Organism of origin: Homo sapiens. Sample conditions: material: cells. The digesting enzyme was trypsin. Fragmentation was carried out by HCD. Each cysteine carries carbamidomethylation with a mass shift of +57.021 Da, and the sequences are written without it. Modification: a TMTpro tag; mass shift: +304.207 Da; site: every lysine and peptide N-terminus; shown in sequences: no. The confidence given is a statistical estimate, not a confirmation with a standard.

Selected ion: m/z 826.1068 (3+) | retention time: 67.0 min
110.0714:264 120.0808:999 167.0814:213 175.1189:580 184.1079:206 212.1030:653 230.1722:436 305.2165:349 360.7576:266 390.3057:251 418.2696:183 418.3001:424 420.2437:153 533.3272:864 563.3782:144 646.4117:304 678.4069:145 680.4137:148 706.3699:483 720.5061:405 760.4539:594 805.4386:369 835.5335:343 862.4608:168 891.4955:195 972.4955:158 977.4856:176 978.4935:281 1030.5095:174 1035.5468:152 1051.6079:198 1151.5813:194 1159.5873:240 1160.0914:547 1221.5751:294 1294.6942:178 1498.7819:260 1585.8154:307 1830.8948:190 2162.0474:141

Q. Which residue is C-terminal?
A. Residue: arginine (R).

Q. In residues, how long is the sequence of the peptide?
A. The peptide has 16 residues.

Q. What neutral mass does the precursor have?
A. That works out to 2475.299 Da: (m/z − 1.00728) × 3.

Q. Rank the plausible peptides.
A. {"IDINMSGFNETDDLKR": "99%"}

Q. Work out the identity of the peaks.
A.
imm. F: 120.08
y1: 175.12
cleaved tag: 305.22
y3^2: 360.76
a1: 390.31
y4^2: 418.27
b1: 418.30
b2: 533.33
b3: 646.41
y3: 720.51
b4: 760.45
y4: 835.53
b5: 891.50
y14^2: 972.50
b7: 1035.55
y6: 1051.61
y8: 1294.69
y10: 1498.78
y11: 1585.82
y13: 1830.89

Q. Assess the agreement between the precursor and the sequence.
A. The error is +2.5 ppm, given a calculated m/z of 826.1048.